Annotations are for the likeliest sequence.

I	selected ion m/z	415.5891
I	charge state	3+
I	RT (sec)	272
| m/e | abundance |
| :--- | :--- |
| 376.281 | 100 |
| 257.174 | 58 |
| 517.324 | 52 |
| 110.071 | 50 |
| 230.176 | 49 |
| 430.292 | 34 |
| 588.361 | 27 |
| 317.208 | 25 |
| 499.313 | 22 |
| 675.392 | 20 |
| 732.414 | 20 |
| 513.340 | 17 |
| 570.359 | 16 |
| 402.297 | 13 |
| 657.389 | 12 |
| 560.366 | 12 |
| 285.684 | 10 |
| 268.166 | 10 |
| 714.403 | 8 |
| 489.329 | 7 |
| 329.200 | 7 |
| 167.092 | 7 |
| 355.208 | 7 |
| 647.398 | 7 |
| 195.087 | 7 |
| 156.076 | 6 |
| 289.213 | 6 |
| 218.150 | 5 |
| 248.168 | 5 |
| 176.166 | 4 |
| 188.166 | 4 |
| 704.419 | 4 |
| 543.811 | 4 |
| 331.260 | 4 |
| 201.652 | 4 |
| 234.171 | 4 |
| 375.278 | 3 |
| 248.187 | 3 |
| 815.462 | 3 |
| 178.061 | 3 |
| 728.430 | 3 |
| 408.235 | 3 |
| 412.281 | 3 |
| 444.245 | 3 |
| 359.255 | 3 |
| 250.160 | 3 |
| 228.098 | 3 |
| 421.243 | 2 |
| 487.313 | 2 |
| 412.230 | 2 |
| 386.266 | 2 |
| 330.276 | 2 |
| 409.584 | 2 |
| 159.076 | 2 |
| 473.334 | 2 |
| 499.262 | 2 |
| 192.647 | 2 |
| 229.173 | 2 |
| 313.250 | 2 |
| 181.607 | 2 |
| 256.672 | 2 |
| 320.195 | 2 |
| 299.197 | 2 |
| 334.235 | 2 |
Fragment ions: 376.281 (y1+), 257.174 (y2++), 517.324 (b3+), 110.071 (H immonium), 430.292 (b2+), 588.361 (b4+), 317.208 (b1+), 499.313 (b3-H2O+), 675.392 (b5+), 732.414 (b6+), 513.340 (y2+), 570.359 (y3+), 402.297 (a2+), 657.389 (y4+), 560.366 (a4+), 285.684 (y3++), 714.403 (b6-H2O+), 489.329 (a3+), 329.200 (y4++), 167.092 (int. GH-CO), 647.398 (a5+), 195.087 (int. GH), 289.213 (a1+), 704.419 (a6+), 815.462 (y6+), 728.430 (y5+), 408.235 (y6++), 412.281 (b2-H2O+), 359.255 (y1-NH3+), 409.584 (p-H2O+++), 159.076 (int. SA), 320.195 (y4-H2O++)
Suggested sequence: [+229.1629]-SISASGHK[+229.1629] (secure, 99%)
PTMs: a TMT 6/10/11-plex tag on the N-terminus and a TMT 6/10/11-plex tag on K8 | Formula: C48[13C]8H95N13[15N]2O16 | Precursor mass error: +13.2 ppm | Intensity explained: 79% | Observed mass: 1243.745 Da | Order not fixed by the main ion series: none

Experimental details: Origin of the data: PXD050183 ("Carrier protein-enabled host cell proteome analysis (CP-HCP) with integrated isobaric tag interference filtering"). Species sampled: Escherichia coli. Recorded for this sample: strain: DH5-alpha; material: cell lysate digest; medium: LB broth. The proteins underwent trypsin digestion. Data were collected with HCD fragmentation on Orbitrap Fusion.